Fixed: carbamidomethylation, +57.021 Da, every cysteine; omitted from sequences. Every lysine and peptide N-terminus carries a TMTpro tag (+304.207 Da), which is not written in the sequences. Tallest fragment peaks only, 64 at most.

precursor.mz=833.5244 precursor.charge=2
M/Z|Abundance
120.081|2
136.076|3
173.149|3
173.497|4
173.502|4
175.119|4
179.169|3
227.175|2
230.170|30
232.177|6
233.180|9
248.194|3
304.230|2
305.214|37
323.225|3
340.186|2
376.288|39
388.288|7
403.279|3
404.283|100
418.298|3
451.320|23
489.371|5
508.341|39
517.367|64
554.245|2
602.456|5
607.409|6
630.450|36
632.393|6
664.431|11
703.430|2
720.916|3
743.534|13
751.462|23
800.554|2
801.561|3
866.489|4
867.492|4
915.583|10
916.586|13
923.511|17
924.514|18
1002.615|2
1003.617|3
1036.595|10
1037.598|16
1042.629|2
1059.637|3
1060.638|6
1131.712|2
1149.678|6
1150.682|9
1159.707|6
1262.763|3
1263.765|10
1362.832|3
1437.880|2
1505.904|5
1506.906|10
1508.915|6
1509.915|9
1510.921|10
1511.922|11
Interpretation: VIILGDSGVGK
Confidence: 99%
Modified residues: only the fixed ones
Monoisotopic mass: 1665.0322 Da
Bonds covered: 10 of 10
Observed mass: 1665.034 Da
Peak labels:
451.320,y1
508.341,y2
607.409,y3
664.431,y4
751.462,y5
866.489,y6
923.511,y7
1036.595,y8
1149.678,y9
1262.763,y10
404.283,b1
517.367,b2
630.450,b3
743.534,b4
800.554,b5
915.583,b6
1002.615,b7
1059.637,b8
376.288,a1
489.371,a2
602.456,a3
227.175,int II
305.214,cleaved tag
867.492,y6 isotope
924.514,y7 isotope

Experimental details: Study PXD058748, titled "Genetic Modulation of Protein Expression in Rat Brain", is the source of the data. Sample origin: Rattus norvegicus. Conditions of this sample: material: whole brain. Digestion: trypsin. MS/MS on Orbitrap Fusion, fragmentation by HCD.